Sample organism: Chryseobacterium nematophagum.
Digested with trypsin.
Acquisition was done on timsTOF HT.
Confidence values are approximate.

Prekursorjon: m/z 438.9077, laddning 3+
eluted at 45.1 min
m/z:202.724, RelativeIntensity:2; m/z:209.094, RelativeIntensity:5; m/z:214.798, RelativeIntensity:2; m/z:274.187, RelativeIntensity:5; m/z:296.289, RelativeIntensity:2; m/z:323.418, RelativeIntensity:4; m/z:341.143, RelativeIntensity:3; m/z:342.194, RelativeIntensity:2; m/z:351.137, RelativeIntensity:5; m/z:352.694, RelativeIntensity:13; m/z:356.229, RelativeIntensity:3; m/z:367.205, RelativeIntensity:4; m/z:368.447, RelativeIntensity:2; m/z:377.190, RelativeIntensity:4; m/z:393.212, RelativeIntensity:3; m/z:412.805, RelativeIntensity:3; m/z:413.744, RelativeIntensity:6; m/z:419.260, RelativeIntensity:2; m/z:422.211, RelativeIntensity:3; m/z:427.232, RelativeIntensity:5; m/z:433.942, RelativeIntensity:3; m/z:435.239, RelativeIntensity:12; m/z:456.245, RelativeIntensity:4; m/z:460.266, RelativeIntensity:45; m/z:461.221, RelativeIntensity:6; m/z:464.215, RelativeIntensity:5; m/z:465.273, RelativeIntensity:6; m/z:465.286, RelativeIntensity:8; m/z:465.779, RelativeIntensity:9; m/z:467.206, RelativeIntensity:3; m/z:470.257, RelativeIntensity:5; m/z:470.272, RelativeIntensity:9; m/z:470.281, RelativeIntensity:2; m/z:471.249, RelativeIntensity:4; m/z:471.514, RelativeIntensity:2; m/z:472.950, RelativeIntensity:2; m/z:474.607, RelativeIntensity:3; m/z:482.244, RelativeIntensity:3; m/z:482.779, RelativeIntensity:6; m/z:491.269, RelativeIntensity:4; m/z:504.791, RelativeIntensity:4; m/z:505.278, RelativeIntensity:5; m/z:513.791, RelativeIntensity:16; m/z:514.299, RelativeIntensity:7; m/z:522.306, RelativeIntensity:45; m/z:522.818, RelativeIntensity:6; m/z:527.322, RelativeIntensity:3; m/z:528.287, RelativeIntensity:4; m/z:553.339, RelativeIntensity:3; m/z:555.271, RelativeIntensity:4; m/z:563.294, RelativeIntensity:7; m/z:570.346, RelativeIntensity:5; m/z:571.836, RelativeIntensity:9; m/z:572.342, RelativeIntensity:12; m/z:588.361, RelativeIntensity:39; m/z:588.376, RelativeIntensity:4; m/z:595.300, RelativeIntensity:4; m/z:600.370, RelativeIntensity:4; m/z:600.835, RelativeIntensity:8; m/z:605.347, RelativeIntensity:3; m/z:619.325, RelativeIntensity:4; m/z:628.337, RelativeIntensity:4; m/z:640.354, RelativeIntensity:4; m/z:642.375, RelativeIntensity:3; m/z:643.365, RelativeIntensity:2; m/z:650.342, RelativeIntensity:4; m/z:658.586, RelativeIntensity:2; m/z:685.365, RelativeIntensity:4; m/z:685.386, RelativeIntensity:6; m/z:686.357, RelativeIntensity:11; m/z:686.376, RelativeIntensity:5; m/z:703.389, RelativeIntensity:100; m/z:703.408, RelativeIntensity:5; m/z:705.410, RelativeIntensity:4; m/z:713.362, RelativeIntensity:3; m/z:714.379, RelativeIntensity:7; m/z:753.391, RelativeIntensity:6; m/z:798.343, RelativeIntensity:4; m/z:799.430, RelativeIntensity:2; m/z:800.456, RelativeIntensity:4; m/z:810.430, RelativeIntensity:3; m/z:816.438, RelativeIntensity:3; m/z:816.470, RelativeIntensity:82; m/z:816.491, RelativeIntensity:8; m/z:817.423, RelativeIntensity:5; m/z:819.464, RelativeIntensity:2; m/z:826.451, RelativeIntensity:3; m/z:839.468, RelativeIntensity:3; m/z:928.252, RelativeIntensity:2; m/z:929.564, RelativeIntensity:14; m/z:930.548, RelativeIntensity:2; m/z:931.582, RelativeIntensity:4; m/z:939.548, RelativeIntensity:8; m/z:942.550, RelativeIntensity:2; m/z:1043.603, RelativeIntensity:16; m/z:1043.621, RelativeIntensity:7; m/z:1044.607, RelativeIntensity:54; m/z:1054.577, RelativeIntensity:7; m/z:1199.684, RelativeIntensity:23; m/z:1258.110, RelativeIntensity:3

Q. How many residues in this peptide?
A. 11 residues.

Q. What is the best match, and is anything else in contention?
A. DGVNLLDKWVR
P(correct): 0.99
Other contenders: nothing close

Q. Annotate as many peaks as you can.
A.
y2 274.19
y3 460.27
y4 588.36
y5 703.39
y6 816.47
y7 929.56
y7²⁺ 465.29
y8 1043.60
y8²⁺ 522.31
y9²⁺ 571.84
y10 1199.68
y5-H2O 685.39
y5-NH3 686.36
y8-NH3²⁺ 513.79
b6-NH3 595.30
internal NLLD 456.25
y9²⁺ M+1 572.34

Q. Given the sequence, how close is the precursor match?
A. The theoretical value, m/z 438.9103, yields a relative error of -6.0 ppm.

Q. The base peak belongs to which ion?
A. m/z 703.389 is due to y5, that is, the last 5 residues (DKWVR), charge 1+.

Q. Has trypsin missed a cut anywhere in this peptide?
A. Cleavage was missed after K8, for a total of 1.

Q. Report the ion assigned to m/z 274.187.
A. The peak at m/z 274.187 belongs to y2, i.e. the last 2 residues (VR), charge 1+.